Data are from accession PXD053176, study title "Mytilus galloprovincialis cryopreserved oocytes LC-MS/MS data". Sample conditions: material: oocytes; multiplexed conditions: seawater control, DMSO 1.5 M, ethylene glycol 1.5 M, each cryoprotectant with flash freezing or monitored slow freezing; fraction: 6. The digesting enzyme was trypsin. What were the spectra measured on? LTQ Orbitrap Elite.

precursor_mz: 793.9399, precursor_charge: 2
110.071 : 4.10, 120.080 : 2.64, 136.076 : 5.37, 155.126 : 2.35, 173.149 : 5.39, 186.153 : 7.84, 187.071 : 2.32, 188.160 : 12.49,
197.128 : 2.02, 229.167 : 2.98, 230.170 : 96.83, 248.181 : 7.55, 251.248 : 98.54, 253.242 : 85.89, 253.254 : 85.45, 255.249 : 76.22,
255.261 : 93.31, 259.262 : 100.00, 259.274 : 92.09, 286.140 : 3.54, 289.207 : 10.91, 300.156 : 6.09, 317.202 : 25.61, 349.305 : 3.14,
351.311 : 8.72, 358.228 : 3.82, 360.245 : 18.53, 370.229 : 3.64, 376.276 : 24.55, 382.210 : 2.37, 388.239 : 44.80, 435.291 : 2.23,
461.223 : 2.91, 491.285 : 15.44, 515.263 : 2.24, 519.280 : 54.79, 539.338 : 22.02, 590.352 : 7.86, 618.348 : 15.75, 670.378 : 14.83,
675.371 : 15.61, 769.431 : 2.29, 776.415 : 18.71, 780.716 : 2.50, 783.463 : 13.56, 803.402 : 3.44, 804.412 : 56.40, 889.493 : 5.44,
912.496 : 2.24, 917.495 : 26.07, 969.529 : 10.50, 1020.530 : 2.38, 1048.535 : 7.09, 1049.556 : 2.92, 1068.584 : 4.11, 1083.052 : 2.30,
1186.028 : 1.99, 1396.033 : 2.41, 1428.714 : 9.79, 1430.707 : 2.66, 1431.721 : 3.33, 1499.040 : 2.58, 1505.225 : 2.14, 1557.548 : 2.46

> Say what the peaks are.
  376.276 y1 +K[TMT6plex]
  539.338 y2 +Y
  670.378 y3 +M
  783.463 y4 +L
  969.529 y6 +GE
  317.202 b1 +[TMT6plex]-S
  388.239 b2 +A
  519.280 b3 +M
  618.348 b4 +V
  675.371 b5 +G
  804.412 b6 +E
  917.495 b7 +L
  1048.535 b8 +M
  370.229 b2-H2O
  289.207 a1
  360.245 a2
  491.285 a3
  590.352 a4
  776.415 a6
  286.140 int. VGE
  300.156 int. GEL
  136.076 imm. Y
  230.170 intact tag

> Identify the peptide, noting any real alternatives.
[TMT6plex]-SAMVGELMYK[TMT6plex] (confidence 99%)

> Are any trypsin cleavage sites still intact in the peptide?
It has none.

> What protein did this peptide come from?
dolichyl-diphosphooligosaccharide--protein glycotransferase (MGAL_10B040928, A0A8B6GD52), residues 859 to 868.